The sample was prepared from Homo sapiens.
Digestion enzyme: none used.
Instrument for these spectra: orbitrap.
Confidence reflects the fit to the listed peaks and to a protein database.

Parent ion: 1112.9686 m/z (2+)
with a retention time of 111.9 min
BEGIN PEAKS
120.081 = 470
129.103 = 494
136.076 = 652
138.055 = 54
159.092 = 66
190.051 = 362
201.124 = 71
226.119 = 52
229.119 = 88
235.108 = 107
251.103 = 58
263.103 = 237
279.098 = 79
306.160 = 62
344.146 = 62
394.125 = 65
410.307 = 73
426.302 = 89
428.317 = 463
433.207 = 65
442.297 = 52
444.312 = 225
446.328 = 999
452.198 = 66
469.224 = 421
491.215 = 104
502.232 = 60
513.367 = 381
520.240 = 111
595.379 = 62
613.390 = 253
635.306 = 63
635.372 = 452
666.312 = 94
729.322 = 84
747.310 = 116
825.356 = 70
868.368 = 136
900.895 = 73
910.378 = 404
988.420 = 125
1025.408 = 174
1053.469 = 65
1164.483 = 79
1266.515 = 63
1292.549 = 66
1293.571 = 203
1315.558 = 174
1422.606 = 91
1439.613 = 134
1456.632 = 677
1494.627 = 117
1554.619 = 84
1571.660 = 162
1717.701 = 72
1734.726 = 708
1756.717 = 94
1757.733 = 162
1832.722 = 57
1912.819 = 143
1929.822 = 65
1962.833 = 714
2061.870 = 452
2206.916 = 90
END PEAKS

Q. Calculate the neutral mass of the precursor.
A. The value is 2223.923 Da, the product of (m/z − 1.00728) and 2.

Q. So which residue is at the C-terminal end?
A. Residue: tyrosine (Y).

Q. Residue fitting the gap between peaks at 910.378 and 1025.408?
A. A gap of 115.030 fits aspartate (D), residue mass 115.027.

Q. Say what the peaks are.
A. y3 +RMY at 469.224, y5 +YD at 747.310, y6 +Y at 910.378, y7 +D at 1025.408, y10 +FQR at 1456.632, y11 +D at 1571.660, y12 +Y at 1734.726, y14 +LD at 1962.833, b2 +FD at 263.103, b4 +LD at 491.215, b10 at 1315.558, b13 +YYD at 1756.717, b14 +R at 1912.819, y3-17 at 452.198, y8-17 at 1164.483, y9-17 at 1292.549, y10-17 at 1439.613, y12-17 at 1717.701, y13-17 at 1832.722, a2 at 235.108, int(DL-28) at 201.124, int(DL) at 229.119, int(DY-28) at 251.103, int(DY) at 279.098, int(DLD) at 344.146, int(DYD) at 394.125, imm(F) at 120.081, imm(Y) at 136.076, b13 isotope at 1757.733

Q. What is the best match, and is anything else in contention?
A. FDLDYDFQRDYYDRMY - very strong